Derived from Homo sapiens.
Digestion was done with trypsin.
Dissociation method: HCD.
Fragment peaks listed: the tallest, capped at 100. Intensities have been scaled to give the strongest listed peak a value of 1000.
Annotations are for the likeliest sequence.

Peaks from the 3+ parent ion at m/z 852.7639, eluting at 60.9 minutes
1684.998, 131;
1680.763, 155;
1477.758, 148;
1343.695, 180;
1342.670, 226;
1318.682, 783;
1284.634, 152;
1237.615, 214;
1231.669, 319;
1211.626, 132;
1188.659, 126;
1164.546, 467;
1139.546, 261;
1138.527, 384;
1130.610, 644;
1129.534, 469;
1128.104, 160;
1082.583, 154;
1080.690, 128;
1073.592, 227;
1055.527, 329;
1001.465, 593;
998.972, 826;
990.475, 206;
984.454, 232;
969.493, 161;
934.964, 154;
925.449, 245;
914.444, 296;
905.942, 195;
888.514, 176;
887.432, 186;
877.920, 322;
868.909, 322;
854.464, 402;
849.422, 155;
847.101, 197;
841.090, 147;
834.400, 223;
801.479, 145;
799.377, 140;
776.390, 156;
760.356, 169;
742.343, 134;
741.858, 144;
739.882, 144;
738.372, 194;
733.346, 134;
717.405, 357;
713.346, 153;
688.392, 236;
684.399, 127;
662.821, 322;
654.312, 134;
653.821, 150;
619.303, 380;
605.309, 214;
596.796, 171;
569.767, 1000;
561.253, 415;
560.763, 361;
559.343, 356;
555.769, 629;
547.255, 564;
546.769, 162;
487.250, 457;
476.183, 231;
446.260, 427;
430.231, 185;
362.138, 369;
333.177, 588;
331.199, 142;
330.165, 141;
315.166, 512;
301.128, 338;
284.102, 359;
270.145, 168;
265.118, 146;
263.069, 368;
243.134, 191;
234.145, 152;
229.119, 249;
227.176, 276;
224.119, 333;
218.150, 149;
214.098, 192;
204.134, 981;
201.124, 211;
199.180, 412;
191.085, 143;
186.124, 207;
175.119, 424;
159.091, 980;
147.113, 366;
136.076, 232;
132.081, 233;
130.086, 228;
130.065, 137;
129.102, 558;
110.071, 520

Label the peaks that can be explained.
147.113: y1 +K
204.134: y2 +G
333.177: y3 +E
446.260: y4 +L
559.343: y5 +L
688.392: y6 +E
801.479: y7 +L
888.514: y8 +S
1073.592: y11 +GGA
1130.610: y12 +G
1231.669: y13 +T
1318.682: y14 +S
742.343: b13 2+
799.377: b15 2+ +GG
129.102: y1-H2O
130.086: y1-NH3
186.124: y2-H2O
315.166: y3-H2O
984.454: b8-H2O
561.253: b9-H2O 2+
654.312: b11-H2O 2+
733.346: b13-H2O 2+
990.475: b19-H2O 2+
330.165: internal SLE
430.231: internal DKVS
110.071: Imm-H
159.091: Imm-W

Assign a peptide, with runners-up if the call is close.
[+42.0106]-WNTEDKVSHVSTGGGASLELLEGK
Confidence: probable
Competing matches: none close

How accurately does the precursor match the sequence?
The error is +7.6 ppm, given a calculated m/z of 852.7574.

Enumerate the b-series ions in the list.
b13 and b15.